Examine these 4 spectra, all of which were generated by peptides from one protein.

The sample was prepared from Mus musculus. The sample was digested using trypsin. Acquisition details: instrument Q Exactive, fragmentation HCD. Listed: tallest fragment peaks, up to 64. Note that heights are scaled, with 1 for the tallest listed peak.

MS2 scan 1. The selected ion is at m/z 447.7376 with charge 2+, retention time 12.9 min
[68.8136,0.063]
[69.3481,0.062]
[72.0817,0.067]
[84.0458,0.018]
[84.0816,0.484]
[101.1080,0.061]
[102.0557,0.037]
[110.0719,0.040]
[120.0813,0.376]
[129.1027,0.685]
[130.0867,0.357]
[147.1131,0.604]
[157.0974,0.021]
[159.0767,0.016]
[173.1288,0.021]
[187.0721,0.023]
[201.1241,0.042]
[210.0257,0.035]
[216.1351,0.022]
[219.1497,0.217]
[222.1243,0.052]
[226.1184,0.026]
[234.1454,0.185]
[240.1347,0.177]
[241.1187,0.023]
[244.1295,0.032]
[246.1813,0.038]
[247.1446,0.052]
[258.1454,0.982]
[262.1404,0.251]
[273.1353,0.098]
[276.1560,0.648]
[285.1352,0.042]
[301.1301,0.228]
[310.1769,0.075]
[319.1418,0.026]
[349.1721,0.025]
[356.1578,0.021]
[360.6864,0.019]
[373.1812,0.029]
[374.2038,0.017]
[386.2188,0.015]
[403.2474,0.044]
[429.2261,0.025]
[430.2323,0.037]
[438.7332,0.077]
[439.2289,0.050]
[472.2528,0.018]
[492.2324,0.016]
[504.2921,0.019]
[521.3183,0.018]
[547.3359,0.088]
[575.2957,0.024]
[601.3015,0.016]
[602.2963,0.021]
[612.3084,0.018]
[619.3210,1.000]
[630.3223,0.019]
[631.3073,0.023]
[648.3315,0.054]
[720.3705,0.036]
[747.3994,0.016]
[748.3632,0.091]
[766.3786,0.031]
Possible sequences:
1. FVRTDEK (near certain, 99%)
Peak assignments:
72.0817 → V immonium
84.0458 → E-H2O immonium
84.0816 → K-NH3 immonium
101.1080 → K immonium
102.0557 → E immonium
120.0813 → F immonium
129.1027 → y(1)-H2O
130.0867 → y(1)-NH3
147.1131 → y(1)
219.1497 → a(2)
247.1446 → b(2)
258.1454 → y(2)-H2O
276.1560 → y(2)
373.1812 → int(RTD)
374.2038 → y(6)^2
386.2188 → b(3)-NH3
403.2474 → b(3)
438.7332 → precursor-H2O^2
439.2289 → precursor-NH3^2
472.2528 → int(VRTD)
492.2324 → y(4)
504.2921 → b(4)
602.2963 → b(5)-NH3
619.3210 → b(5)
630.3223 → y(5)-H2O
631.3073 → y(5)-NH3
648.3315 → y(5)
720.3705 → a(6)
747.3994 → y(6)
748.3632 → b(6)

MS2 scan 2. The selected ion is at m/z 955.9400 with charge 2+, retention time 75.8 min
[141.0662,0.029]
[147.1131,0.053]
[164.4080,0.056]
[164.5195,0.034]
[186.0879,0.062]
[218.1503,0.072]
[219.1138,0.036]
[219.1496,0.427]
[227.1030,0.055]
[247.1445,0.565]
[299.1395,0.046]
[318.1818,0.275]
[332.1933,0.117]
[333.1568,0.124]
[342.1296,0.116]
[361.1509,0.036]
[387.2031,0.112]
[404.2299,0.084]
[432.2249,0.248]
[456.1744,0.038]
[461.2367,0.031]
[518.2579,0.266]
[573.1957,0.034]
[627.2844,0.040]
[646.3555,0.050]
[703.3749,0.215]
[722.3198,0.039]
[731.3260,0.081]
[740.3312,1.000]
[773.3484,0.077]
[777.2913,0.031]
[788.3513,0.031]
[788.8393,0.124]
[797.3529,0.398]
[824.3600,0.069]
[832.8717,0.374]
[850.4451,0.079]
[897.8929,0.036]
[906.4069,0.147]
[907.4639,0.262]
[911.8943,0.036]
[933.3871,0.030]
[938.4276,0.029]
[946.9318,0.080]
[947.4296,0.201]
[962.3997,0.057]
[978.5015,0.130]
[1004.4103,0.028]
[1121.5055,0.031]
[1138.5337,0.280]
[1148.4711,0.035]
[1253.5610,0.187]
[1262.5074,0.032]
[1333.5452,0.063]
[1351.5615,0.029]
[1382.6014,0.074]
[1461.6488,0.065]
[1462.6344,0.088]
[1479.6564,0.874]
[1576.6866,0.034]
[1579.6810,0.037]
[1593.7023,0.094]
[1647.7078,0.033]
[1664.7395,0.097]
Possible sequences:
1. VFANPEDC(cam)AGFGKGENAK (near certain, 99%)
Peak assignments:
147.1131 → y(1)
186.0879 → int(AN)
218.1503 → y(2)
219.1138 → int(FA)
219.1496 → a(2)
227.1030 → int(PE)
247.1445 → b(2)
318.1818 → b(3)
332.1933 → y(3)
333.1568 → int(FAN)
342.1296 → int(PED)
404.2299 → a(4)
432.2249 → b(4)
456.1744 → int(NPED)
461.2367 → y(4)
518.2579 → y(5)
573.1957 → int(PEDC(cam)A)
627.2844 → y(12)^2
646.3555 → y(6)
703.3749 → y(7)
731.3260 → y(14)-H2O^2
740.3312 → y(14)^2
773.3484 → b(7)
788.3513 → y(15)-H2O^2
788.8393 → y(15)-NH3^2
797.3529 → y(15)^2
824.3600 → y(16)-NH3^2
832.8717 → y(16)^2
850.4451 → y(8)
897.8929 → y(17)-NH3^2
906.4069 → y(17)^2
907.4639 → y(9)
933.3871 → b(8)
946.9318 → precursor-H2O^2
947.4296 → precursor-NH3^2
978.5015 → y(10)
1004.4103 → b(9)
1121.5055 → y(11)-NH3
1138.5337 → y(11)
1253.5610 → y(12)
1382.6014 → y(13)
1461.6488 → y(14)-H2O
1462.6344 → y(14)-NH3
1479.6564 → y(14)
1576.6866 → y(15)-NH3
1579.6810 → b(15)
1593.7023 → y(15)
1647.7078 → y(16)-NH3
1664.7395 → y(16)

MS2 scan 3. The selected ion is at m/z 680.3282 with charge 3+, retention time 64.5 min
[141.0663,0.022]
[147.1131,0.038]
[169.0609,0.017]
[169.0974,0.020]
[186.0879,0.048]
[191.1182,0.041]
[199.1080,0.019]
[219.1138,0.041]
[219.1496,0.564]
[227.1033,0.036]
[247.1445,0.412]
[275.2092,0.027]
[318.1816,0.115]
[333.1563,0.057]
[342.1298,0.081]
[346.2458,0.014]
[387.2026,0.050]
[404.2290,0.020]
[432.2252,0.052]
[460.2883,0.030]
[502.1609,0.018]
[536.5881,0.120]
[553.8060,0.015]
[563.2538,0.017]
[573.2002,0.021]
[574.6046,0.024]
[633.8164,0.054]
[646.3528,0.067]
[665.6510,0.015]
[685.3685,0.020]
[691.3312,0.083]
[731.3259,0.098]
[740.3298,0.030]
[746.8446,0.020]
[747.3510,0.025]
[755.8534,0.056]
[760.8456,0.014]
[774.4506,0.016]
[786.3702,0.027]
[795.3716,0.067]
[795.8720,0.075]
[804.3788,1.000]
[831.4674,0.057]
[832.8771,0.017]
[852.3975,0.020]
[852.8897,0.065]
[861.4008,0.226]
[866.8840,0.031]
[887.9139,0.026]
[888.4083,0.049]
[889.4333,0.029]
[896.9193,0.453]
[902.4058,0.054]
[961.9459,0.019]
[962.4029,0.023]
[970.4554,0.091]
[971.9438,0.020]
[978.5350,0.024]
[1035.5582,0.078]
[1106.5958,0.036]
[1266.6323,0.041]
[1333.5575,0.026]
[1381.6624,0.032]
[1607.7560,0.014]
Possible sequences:
1. VFANPEDC(cam)AGFGKGENAKK (near certain, 99%)
Peak assignments:
147.1131 → y(1)
186.0879 → int(AN)
191.1182 → int(FA-CO)
199.1080 → int(PE-CO)
219.1138 → int(FA)
219.1496 → a(2)
227.1033 → int(PE)
247.1445 → b(2)
275.2092 → y(2)
318.1816 → b(3)
333.1563 → int(FAN)
342.1298 → int(PED)
346.2458 → y(3)
404.2290 → a(4)
432.2252 → b(4)
460.2883 → y(4)
502.1609 → int(PEDC(cam))
553.8060 → y(11)^2
573.2002 → int(PEDC(cam)A)
574.6046 → y(16)^3
633.8164 → y(12)^2
646.3528 → y(6)
691.3312 → y(13)^2
746.8446 → y(14)-H2O^2
747.3510 → y(14)-H2O^2 M+1
755.8534 → y(14)^2
774.4506 → y(7)
795.3716 → y(15)-H2O^2
795.8720 → y(15)-NH3^2
804.3788 → y(15)^2
831.4674 → y(8)
852.3975 → y(16)-H2O^2
852.8897 → y(16)-NH3^2
861.4008 → y(16)^2
887.9139 → y(17)-H2O^2
888.4083 → y(17)-NH3^2
896.9193 → y(17)^2
961.9459 → y(18)-NH3^2
970.4554 → y(18)^2
978.5350 → y(9)
1035.5582 → y(10)
1106.5958 → y(11)
1266.6323 → y(12)
1381.6624 → y(13)
1607.7560 → y(15)

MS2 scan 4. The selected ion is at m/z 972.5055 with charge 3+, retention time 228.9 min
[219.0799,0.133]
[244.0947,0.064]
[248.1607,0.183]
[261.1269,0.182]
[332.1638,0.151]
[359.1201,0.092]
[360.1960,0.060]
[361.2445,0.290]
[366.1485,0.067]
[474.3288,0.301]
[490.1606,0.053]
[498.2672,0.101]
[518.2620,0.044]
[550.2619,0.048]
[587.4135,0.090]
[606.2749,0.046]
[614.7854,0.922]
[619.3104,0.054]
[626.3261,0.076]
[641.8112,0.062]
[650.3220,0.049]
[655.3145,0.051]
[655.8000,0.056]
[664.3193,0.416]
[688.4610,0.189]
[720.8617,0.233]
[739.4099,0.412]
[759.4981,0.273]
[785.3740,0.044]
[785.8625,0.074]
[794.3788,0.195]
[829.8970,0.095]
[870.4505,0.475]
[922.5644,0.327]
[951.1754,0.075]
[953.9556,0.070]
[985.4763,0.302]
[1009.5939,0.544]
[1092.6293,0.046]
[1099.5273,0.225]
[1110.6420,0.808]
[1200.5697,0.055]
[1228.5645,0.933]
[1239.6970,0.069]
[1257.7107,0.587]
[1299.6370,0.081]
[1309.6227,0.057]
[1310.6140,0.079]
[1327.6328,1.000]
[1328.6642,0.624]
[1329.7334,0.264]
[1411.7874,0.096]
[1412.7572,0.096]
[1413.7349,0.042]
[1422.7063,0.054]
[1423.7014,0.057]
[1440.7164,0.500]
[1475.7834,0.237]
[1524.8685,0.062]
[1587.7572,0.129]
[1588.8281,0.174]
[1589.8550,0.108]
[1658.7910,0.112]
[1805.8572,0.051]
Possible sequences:
1. (ac)-ADLRQLMDNEVLM(ox)AFTSYATIILTK (near certain, 99%)
Peak assignments:
219.0799 → int(M(ox)A)
244.0947 → int(NE)
248.1607 → y(2)
261.1269 → int(LM(ox))
332.1638 → int(LM(ox)A)
359.1201 → int(DNE)
360.1960 → int(VLM(ox))
361.2445 → y(3)
366.1485 → int(M(ox)AF)
474.3288 → y(4)
490.1606 → int(MDNE)
498.2672 → b(4)
550.2619 → b(9)^2
587.4135 → y(5)
606.2749 → b(10)-NH3^2
614.7854 → b(10)^2
626.3261 → b(5)
655.3145 → b(11)-H2O^2
655.8000 → b(11)-NH3^2
664.3193 → b(11)^2
688.4610 → y(6)
720.8617 → b(12)^2
739.4099 → b(6)
759.4981 → y(7)
785.3740 → b(13)-H2O^2
785.8625 → b(13)-NH3^2
794.3788 → b(13)^2
829.8970 → b(14)^2
870.4505 → b(7)
922.5644 → y(8)
951.1754 → precursor-CH4SO^3
953.9556 → b(16)^2
985.4763 → b(8)
1009.5939 → y(9)
1092.6293 → y(10)-H2O
1099.5273 → b(9)
1110.6420 → y(10)
1200.5697 → a(10)
1228.5645 → b(10)
1239.6970 → y(11)-H2O
1257.7107 → y(11)
1299.6370 → a(11)
1309.6227 → b(11)-H2O
1310.6140 → b(11)-NH3
1327.6328 → b(11)
1411.7874 → y(13)-CH4SO
1422.7063 → b(12)-H2O
1423.7014 → b(12)-NH3
1440.7164 → b(12)
1475.7834 → y(13)
1524.8685 → y(14)-CH4SO
1587.7572 → b(13)
1658.7910 → b(14)
1805.8572 → b(15)

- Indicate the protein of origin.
  Microsomal glutathione S-transferase 1 (Mgst1, Q91VS7).

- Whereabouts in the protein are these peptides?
  ADLRQLMDNEVLMAFTSYATIILTK (2-26), VFANPEDCAGFGKGENAK (43-60), VFANPEDCAGFGKGENAKK (43-61), FVRTDEK (62-68).

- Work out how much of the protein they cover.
  Coverage 33% (51/155 residues).